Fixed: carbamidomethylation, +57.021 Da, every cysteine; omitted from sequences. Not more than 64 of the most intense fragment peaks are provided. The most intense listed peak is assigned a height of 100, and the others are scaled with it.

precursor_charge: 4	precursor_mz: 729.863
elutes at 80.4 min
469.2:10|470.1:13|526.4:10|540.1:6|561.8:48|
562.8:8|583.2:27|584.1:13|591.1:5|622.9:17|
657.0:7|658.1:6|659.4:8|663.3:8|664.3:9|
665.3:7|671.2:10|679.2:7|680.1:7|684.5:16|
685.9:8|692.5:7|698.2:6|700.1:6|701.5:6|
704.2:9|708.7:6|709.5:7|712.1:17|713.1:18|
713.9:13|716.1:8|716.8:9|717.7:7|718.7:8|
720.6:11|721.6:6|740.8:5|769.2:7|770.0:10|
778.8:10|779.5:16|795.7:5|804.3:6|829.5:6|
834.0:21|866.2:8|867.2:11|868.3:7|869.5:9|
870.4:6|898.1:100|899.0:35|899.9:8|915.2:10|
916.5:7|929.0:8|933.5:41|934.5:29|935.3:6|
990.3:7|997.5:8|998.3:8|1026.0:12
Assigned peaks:
713.1	y13^2
834.0	y15^2
869.5	y16^2
898.1	y17^2
933.5	y18^2
622.9	y18^3
997.5	y19^2
1026.0	y20^2
684.5	y20^3
470.1	b4
583.2	b5
561.8	b10^2
663.3	b6-NH3 or y12^2
584.1	b5 iso1
Best hit: NPEEIPWGQAGAEIVVESTGVFTDKDK
Probability: 0.99
Alternative assignments: none
Chemical formula: C129H198N32O45 | Calculated monoisotopic mass: 2915.4189 Da | Matched intensity: 44% | Backbone bonds with an ion: 9 of 26 | Order not shown by the fragments: N1-E4, P6-W7, E13-I14, V15-K27

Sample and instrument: Digestion enzyme: trypsin. Spectra were acquired by CID fragmentation. Fragments were measured at unit resolution, so match them within 0.5 m/z.